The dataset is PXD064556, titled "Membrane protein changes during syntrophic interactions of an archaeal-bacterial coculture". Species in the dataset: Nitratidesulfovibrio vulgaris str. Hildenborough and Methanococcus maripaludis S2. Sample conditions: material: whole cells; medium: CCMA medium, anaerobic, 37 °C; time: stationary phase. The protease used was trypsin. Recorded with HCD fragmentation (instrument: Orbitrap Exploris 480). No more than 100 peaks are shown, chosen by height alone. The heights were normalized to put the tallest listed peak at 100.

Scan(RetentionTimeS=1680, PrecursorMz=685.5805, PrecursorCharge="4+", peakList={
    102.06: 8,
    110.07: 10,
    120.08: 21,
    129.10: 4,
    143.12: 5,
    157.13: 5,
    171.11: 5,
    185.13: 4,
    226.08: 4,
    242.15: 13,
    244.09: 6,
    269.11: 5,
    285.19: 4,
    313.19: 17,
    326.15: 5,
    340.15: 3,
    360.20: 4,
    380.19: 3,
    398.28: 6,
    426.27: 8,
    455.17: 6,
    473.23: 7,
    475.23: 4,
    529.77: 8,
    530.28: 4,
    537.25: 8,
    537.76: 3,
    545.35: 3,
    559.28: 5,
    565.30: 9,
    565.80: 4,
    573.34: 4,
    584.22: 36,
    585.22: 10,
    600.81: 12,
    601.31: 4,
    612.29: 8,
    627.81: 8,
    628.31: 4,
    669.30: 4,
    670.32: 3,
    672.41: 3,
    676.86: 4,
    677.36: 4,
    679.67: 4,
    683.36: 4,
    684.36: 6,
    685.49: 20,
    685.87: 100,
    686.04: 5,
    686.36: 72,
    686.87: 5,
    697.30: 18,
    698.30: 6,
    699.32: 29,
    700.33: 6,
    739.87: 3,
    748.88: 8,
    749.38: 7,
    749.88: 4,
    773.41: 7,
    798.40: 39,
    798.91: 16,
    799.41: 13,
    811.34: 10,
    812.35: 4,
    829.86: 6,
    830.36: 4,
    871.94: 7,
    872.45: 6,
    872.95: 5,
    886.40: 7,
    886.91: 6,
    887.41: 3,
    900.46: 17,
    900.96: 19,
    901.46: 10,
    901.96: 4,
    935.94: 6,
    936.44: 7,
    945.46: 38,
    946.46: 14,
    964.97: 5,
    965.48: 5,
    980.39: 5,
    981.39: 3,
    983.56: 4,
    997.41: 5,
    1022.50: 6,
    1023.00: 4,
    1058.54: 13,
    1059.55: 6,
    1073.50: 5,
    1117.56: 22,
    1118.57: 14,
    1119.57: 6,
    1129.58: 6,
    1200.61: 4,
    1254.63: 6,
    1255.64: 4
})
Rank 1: HMADEINEGFVEIHPEDAEKMGIK (0.99)
Explained intensity: 39%; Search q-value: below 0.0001; Source protein: F420-dependent formate dehydrogenase 1 subunit alpha (fdhA1, Q6LXQ1); Residues: 584-607; Measured neutral mass: 2738.293 Da; Order not fixed by the main ion series: H1-M2, E12-I13, P15-K24
Interpreted peaks: 102.06 [imm E], 110.07 [imm H], 120.08 [imm F], 129.10 [y1-H2O], 226.08 [int. NE-H2O], 244.09 [int. NE], 269.11 [b2], 340.15 [b3], 380.19 [int. EIH], 455.17 [b4], 559.28 [y10^2], 584.22 [b5], 585.22 [b5 isotope], 627.81 [y11^2], 628.31 [y11^2 isotope], 669.30 [a6], 697.30 [b6], 698.30 [b6 isotope], 739.87 [y13-H2O^2], 748.88 [y13^2], 749.38 [y13^2 isotope], 749.88 [y13^2 2nd isotope], 798.40 [y14^2], 811.34 [b7], 812.35 [b7 isotope], 871.94 [y15^2], 872.45 [y15^2 isotope], 872.95 [y15^2 2nd isotope], 900.46 [y16^2], 900.96 [y16^2 isotope], 901.46 [y16^2 2nd isotope], 901.96 [y16^2 3rd isotope], 964.97 [y17^2], 965.48 [y17^2 isotope], 980.39 [b9-NH3], 981.39 [b9-NH3 isotope], 997.41 [b9], 1117.56 [y10], 1118.57 [y10 isotope], 1119.57 [y10 2nd isotope], 1254.63 [y11]
Probable second peptide in the scan: GLAALFVSHDANR (2+, m/z 685.87): 171.11 [b2], 242.15 [b3], 313.19 [b4], 360.20 [y3], 426.27 [b5], 475.23 [y4], 573.34 [b6], 612.29 [y5], 672.41 [b7], 699.32 [y6], 945.46 [y8], 1058.54 [y9], 1129.58 [y10], 1200.61 [y11]